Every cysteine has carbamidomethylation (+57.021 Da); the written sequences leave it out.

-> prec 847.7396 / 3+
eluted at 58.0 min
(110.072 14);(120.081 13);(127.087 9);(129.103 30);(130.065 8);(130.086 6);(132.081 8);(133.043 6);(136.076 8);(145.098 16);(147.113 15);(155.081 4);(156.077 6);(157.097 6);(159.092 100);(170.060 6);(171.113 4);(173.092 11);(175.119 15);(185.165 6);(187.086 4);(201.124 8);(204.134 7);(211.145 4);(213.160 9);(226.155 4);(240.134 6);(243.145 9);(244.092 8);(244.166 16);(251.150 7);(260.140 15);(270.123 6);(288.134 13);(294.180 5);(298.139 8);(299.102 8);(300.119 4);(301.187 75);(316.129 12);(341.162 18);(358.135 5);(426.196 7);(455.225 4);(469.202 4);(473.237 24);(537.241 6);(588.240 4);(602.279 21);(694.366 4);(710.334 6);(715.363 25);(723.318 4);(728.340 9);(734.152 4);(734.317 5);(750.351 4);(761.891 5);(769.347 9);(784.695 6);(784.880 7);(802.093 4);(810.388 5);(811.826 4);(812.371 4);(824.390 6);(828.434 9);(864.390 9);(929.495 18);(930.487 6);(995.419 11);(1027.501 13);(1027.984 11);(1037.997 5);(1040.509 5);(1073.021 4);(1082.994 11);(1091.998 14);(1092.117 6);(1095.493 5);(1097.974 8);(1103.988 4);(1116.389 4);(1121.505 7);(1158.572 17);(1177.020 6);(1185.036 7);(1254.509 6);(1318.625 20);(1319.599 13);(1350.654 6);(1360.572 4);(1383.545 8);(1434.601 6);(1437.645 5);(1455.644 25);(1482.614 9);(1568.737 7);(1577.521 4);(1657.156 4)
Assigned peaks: 147.113 [y1 +K]; 244.166 [y2 +P]; 301.187 [y3 +G]; 473.237 [y5 +GD]; 602.279 [y6 +E]; 715.363 [y7 +L]; 929.495 [y9 +TL]; 1318.625 [y12 +CTQ]; 1027.501 [y18(2+)]; 173.092 [b2 +AT]; 129.103 [y1-H2O]; 130.086 [y1-NH3]; 226.155 [y2-H2O]; 455.225 [y5-H2O]; 155.081 [b2-H2O]; 341.162 [b3-H2O]; 734.317 [b12-NH3(2+)]; 145.098 [a2]; 243.145 [internal NK]; 244.092 [internal EN]; 251.150 [internal IH]; 260.140 [internal TW-CO]; 270.123 [internal TW-H2O]; 288.134 [internal TW]; 316.129 [internal WE]; 358.135 [internal NEN]; 110.072 [immonium H]; 133.043 [immonium C(cam)]; 159.092 [immonium W]
Top candidate: ATWENENKIHCTQTLLEGDGPK [99%]
Precursor mass error: +0.2 ppm; Intensity explained: 51%; Backbone bonds with an ion: 10 of 21; From protein: Cellular retinoic acid-binding protein 1 (CRABP1, P29762); Taxon: Homo sapiens

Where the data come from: This sample is of Homo sapiens origin. Fragmentation was carried out by HCD.